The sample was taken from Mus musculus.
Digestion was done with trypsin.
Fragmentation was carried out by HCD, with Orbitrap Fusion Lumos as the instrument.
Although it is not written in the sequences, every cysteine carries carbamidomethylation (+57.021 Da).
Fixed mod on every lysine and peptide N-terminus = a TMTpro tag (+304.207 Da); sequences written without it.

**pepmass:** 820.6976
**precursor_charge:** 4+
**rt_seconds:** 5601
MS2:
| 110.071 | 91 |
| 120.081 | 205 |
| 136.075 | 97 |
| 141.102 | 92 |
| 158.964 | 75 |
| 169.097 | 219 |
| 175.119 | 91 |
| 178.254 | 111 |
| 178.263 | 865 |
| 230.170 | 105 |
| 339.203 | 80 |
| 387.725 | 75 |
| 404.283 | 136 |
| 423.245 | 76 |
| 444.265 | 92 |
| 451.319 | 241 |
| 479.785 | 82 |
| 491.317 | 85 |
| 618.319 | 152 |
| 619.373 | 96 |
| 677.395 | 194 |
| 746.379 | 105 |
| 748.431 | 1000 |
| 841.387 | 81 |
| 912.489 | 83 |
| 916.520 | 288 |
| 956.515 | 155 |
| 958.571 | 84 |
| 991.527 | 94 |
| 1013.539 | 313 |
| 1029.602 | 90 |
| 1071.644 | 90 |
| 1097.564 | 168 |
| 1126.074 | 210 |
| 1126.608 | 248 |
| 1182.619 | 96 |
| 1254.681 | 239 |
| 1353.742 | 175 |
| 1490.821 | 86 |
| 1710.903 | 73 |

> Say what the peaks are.
175.119 y1; 618.319 y6; 746.379 y7; 956.515 y9; 1013.539 y10; 1254.681 y12; 1353.742 y13; 1490.821 y14; 1710.903 y16; 912.489 y17++; 991.527 y19++; 1097.564 y21++; 1126.074 y22++; 1182.619 y23++; 404.283 b1; 491.317 b2; 677.395 b3; 748.431 b4; 916.520 b6; 1029.602 b7; 141.102 int AP-CO; 169.097 int AP; 339.203 int PLQ; 110.071 imm H; 136.075 imm Y

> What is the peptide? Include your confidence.
VSWAPALGPDSALGYHVQLGPLQGGSLER (highly likely)

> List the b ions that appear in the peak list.
b1, b2, b3, b4, b6 and b7.

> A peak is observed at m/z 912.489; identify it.
The signal at m/z 912.489 is annotated y17++: the last 17 residues (LGYHVQLGPLQGGSLER), charge 2+.

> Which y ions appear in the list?
y1, y6, y7, y9, y10, y12, y13, y14, y16, y17, y19, y21, y22 and y23.

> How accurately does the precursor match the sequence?
Error +7.3 ppm vs. calculated m/z 820.6916.